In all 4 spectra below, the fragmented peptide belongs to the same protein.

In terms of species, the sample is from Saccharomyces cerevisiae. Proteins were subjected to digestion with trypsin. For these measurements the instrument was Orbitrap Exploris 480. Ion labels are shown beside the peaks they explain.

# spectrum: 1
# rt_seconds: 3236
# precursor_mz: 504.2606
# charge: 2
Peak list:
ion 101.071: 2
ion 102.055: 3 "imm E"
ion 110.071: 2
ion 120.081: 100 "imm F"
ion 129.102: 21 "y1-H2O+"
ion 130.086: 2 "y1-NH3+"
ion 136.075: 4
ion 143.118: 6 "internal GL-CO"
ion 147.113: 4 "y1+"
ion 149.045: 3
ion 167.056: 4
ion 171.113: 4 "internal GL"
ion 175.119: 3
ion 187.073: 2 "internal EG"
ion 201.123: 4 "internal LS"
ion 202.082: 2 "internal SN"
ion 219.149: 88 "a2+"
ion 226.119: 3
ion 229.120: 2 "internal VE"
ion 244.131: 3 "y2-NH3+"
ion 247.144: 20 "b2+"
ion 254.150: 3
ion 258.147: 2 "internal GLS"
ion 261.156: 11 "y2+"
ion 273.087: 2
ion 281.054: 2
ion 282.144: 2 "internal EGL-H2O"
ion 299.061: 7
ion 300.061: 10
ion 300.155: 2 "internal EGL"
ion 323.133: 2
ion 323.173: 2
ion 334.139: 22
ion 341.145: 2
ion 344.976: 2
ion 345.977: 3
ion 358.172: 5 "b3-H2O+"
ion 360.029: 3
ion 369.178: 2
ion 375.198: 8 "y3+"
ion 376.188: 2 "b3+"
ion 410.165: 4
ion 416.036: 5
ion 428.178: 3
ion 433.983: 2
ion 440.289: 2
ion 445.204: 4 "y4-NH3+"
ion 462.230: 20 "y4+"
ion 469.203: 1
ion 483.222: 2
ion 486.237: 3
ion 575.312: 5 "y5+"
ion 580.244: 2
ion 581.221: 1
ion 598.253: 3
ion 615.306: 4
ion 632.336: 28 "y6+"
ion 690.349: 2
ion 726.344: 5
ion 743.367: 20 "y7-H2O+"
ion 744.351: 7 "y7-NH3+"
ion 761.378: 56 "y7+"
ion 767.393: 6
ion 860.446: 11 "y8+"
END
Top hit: FVEGLSNNK, probability 99%

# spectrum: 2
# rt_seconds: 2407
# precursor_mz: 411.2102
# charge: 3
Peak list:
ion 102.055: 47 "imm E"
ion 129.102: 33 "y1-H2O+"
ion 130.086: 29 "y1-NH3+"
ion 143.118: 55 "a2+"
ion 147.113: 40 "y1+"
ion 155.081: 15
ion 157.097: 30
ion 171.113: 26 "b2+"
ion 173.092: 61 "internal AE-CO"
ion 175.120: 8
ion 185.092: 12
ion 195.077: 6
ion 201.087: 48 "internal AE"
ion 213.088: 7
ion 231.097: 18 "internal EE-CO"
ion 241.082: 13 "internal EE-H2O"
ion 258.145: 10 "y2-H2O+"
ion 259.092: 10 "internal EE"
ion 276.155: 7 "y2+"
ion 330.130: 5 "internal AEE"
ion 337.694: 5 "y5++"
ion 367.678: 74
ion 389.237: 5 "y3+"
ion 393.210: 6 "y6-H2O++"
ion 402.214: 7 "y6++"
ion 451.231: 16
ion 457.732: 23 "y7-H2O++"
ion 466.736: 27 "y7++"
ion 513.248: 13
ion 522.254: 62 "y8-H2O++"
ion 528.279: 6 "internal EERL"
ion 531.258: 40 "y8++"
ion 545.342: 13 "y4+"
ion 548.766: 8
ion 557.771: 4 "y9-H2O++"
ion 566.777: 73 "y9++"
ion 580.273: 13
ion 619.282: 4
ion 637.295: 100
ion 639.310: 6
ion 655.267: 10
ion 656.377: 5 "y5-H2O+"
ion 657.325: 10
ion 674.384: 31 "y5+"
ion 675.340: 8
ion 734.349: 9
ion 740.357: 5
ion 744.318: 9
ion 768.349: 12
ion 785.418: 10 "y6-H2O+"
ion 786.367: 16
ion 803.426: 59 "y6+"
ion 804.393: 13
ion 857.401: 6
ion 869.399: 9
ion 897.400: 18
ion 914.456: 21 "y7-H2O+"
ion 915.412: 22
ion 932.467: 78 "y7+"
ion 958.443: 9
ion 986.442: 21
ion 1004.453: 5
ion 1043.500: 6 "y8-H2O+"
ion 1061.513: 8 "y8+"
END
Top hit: VAEEEERLEK, probability 99%

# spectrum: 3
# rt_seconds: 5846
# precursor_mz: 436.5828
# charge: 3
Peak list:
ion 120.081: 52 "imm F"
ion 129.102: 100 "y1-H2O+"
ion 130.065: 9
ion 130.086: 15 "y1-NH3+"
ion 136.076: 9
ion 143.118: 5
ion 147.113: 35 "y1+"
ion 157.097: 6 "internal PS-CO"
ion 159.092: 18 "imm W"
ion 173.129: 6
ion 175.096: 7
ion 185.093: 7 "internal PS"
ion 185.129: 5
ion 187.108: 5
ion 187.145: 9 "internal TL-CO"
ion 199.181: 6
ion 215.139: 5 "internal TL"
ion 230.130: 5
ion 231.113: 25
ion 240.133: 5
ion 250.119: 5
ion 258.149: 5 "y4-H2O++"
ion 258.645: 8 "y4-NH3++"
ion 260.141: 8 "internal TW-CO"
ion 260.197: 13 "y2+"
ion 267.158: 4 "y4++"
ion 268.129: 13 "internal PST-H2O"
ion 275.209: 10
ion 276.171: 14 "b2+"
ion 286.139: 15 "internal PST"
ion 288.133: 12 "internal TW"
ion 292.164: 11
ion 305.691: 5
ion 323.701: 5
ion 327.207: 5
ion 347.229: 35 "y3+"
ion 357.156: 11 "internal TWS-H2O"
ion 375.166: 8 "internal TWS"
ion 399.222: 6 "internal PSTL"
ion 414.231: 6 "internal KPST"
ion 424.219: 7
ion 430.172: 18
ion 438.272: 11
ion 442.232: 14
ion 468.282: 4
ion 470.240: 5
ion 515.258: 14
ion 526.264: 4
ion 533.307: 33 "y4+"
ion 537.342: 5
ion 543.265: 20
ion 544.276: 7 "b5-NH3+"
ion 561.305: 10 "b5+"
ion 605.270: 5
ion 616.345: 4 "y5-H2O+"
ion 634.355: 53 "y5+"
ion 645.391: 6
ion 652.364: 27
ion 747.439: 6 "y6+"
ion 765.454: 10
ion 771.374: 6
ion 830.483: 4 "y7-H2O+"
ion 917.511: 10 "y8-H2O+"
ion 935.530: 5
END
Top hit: FKPSTLTWSIK, probability 99%

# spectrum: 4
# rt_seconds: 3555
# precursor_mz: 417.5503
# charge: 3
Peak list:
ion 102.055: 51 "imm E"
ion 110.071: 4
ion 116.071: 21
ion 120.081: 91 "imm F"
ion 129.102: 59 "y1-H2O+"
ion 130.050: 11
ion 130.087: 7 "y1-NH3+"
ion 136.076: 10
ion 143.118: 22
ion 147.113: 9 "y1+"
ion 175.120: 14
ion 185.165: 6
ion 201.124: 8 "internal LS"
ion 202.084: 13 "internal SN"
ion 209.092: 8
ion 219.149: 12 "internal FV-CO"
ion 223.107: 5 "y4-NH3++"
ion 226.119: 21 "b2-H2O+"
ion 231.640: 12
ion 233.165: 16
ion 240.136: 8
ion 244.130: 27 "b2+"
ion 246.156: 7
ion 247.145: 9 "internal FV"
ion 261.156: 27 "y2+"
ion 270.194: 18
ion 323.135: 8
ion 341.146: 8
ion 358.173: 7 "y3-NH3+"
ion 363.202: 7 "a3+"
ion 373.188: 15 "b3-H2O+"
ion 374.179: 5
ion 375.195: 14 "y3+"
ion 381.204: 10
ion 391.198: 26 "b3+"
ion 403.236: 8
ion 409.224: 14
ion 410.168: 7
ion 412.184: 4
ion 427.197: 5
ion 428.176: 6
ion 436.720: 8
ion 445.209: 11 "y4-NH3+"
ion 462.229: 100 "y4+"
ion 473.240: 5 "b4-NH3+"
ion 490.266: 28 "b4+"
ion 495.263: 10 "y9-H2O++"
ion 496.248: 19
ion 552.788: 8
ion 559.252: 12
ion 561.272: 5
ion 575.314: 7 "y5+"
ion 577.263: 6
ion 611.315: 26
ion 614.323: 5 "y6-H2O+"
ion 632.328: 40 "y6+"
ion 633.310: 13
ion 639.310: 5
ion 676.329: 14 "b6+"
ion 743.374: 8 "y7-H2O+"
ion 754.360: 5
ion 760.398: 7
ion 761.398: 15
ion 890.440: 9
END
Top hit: DKFVEGLSNNK, probability 99%

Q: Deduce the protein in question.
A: Respiratory supercomplex factor 2, mitochondrial (RCF2, P53721).

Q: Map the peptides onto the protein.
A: FKPSTLTWSIK (45-55), DKFVEGLSNNK (106-116), FVEGLSNNK (108-116), VAEEEERLEK (194-203).

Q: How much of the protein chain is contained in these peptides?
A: They cover 32 of 224 residues (14%).